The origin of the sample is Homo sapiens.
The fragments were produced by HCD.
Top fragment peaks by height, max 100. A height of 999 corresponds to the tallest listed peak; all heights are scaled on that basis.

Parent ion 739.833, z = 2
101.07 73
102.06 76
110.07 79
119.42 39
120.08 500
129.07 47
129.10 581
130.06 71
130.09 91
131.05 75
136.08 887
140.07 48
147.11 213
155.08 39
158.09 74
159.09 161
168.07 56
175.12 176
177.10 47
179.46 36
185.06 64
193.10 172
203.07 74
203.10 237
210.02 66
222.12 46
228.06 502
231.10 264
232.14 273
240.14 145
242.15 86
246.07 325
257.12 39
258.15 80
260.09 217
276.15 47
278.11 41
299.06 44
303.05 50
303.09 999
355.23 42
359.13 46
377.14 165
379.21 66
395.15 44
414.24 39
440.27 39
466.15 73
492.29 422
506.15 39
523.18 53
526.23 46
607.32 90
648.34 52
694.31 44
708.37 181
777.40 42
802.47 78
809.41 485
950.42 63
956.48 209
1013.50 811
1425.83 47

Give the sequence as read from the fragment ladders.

Precursor m/z 739.833, charge 2+, neutral mass 1477.651 Da.

y fragments, read from the C-terminus, starting with one water and one proton (19.018):
y1 175.12: +156.10 = R
y2 232.14: +57.02 = G
y3 379.21: +147.07 = F
y4 492.29: +113.08 = L/I
y5 607.32: +115.03 = D
y6 708.37: +101.05 = T
y7 809.41: +101.04 = T
y8 956.48: +147.07 = F
y9 1013.50: +57.02 = G
Last y ion to whole peptide (MH+): 465.16 = an open gap

Start at 1.007 (a proton) and follow the b series from the N-terminus:
b1 131.05: +130.04 = S with the terminal +43.01
b2 246.07: +115.02 = D
b3 303.09: +57.02 = G
b4 466.15: +163.06 = Y
b5 523.18: +57.03 = G

Peptide: (carb)-SDGYGFTTDLFGR | calculated mass: 1477.647 Da. The masses do not tell L from I, so that choice is not read from the ladders.

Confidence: 99%
Peak identities:
- 175.12: y1 +R
- 232.14: y2 +G
- 379.21: y3 +F
- 492.29: y4 +L
- 607.32: y5 +D
- 708.37: y6 +T
- 809.41: y7 +T
- 956.48: y8 +F
- 1013.50: y9 +G
- 131.05: b1 +(carb)-S
- 246.07: b2 +D
- 303.09: b3 +G
- 466.15: b4 +Y
- 523.18: b5 +G
- 158.09: y1-NH3
- 228.06: b2-H2O
- 203.10: internal-TT
- 278.11: internal-GYG
- 120.08: imm F
- 136.08: imm Y